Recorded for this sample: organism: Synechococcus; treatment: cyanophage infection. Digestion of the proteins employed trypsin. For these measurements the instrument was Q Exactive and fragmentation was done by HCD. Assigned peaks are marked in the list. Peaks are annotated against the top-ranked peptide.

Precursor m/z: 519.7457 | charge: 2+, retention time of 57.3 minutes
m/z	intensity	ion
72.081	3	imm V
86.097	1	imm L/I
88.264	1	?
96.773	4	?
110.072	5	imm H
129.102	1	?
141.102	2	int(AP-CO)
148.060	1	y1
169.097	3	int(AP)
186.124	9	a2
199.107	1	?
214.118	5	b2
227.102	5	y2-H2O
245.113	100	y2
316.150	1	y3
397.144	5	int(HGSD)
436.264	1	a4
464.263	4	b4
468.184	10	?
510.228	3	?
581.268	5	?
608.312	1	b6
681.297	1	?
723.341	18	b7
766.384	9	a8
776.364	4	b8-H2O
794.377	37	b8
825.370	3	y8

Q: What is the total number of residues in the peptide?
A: It contains 10 residues.

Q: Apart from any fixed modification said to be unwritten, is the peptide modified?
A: Negative.

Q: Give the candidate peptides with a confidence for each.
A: NVIHGSDAPE (99%)

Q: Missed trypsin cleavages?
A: None present.

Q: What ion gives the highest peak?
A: m/z 245.113, ion y2, the last 2 residues (PE), charge 1+.

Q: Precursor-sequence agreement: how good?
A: The calculated m/z comes out at 519.7462, for an error of -0.9 ppm.

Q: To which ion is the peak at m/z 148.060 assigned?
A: Peak at m/z 148.060, assigned y1: the last residue (E), charge 1+.